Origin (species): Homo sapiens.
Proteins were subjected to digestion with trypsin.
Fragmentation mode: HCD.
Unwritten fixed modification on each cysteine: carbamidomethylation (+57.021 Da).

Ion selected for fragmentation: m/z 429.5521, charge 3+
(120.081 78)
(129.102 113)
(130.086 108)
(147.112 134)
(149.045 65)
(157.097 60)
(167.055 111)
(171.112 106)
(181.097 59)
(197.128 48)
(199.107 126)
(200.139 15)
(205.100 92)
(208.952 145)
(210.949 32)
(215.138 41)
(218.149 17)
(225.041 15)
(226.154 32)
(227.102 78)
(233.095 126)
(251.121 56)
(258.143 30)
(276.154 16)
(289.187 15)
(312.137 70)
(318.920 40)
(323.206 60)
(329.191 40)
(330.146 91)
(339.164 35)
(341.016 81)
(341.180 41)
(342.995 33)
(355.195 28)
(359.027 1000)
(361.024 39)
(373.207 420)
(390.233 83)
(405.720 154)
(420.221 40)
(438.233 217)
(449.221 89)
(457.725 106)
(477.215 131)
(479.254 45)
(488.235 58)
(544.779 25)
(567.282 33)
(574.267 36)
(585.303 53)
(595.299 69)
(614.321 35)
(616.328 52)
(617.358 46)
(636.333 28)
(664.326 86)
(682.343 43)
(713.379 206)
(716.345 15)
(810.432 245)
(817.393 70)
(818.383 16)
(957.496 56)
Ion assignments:
147.112: y1
276.154: y2
373.207: y3
488.235: y4
616.328: y5
713.379: y6
810.432: y7
405.720: y7(2+)
957.496: y8
479.254: y8(2+)
544.779: y9(2+)
595.299: y10(2+)
199.107: b2
330.146: b3
477.215: b4
574.267: b5
457.725: b8(2+)
129.102: y1-H2O
130.086: y1-NH3
258.143: y2-H2O
355.195: y3-H2O
181.097: b2-H2O
312.137: b3-H2O
171.112: a2
449.221: a4
205.100: int(TM-CO)
226.154: int(PK)
227.102: int(PE)
233.095: int(TM)
323.206: int(PPK)
341.180: int(PKD)
438.233: int(PPKD)
664.326: int(PPKDPE)
120.081: Imm-F
Match: PTMFPPKDPEK
Confidence in the match: 99%
Mods: none; Theoretical neutral mass: 1285.6377 Da; Error: -2.5 ppm; Matched intensity: 59%; Observed mass: 1285.634 Da; Residues the ladder does not order: none